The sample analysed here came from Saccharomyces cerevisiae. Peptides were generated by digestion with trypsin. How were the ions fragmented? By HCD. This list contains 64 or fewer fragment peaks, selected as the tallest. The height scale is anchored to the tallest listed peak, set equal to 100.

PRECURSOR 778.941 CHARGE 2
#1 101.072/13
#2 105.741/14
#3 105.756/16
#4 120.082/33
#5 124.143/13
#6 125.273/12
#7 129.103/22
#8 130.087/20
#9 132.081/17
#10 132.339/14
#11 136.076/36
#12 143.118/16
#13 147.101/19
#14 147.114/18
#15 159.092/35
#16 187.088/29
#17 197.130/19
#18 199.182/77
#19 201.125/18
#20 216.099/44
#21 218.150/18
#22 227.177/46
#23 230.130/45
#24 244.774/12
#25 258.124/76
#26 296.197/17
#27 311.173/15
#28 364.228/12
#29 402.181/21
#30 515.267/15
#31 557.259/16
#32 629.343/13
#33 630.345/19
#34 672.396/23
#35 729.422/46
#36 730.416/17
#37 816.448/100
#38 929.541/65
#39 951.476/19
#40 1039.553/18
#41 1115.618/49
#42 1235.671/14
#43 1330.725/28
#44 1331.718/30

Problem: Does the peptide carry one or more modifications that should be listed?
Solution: The answer is no.

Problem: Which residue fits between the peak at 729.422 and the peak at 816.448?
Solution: Subtraction gives 87.026, which matches the residue mass of serine (S) (87.032).

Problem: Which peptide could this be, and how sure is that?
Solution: LLSQWLSGPSLDLK
Conf.: 99%

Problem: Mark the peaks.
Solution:
y8	816.448
a2	199.182
y9	929.541
y10	1115.618
y7	729.422
b2	227.177
internal SQ	216.099
W immonium	159.092
y12 isotope	1331.718
y12	1330.725
y6	672.396
y1-H2O	129.103
internal SQW	402.181
y1-NH3	130.087
y1	147.114
internal LS	201.125
b3-H2O	296.197
internal LSQW	515.267
Q immonium	101.072

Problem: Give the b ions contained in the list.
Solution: b2.